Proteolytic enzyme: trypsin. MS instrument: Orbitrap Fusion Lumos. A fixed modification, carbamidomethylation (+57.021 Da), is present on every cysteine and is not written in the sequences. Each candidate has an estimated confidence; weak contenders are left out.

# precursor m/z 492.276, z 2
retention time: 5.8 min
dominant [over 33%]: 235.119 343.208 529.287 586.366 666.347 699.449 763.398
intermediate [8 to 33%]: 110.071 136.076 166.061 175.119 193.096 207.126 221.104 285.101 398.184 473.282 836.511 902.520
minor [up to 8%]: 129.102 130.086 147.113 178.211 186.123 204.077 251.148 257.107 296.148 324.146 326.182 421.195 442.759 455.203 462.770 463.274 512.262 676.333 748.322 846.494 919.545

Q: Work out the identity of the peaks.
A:
mz,ion
175.12,y1
473.28,y4
586.37,y5
699.45,y6
836.51,y7
285.10,b2
398.18,b3
221.10,b2-CH4SO
257.11,a2
110.07,immonium H

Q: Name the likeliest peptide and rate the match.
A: {"M(+15.99)HLLGQLR": 0.99}

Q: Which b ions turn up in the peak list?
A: b2 and b3.

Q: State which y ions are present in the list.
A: y1, y4, y5, y6 and y7.

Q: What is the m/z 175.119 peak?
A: The signal at m/z 175.119 corresponds to y1, namely the last residue (R), charge 1+.

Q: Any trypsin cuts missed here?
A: Zero missed sites.